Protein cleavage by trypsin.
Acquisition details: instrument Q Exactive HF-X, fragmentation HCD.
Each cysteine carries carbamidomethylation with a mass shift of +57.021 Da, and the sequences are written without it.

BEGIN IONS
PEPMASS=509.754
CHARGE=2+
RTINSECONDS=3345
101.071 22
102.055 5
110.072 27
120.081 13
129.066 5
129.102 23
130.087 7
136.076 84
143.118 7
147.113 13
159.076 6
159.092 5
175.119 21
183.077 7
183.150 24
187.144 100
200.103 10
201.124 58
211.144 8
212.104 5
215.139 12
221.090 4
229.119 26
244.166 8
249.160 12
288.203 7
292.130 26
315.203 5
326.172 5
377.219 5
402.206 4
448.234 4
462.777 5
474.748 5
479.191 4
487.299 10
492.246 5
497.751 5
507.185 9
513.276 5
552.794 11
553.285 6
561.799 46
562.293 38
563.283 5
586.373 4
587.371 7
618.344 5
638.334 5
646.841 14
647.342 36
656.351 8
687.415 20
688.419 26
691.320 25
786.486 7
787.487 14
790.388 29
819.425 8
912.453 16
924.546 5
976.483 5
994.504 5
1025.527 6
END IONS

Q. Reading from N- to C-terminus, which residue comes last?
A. R (arginine).

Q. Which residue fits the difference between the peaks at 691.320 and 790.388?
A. The gap equals 99.068 and corresponds to valine (V), which has a residue mass of 99.068.

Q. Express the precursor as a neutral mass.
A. 1017.493 Da, which is the difference m/z − 1.00728 multiplied by 2.

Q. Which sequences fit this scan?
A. DIVENICR
Assignment confidence: probable, 95%

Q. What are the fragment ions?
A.
175.119: y1
448.234: y3
691.320: y5
790.388: y6
229.119: b2
201.124: a2
102.055: imm E

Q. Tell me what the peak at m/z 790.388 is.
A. The peak at m/z 790.388 is assigned to y6, which represents the last 6 residues (VENICR), charge 1+.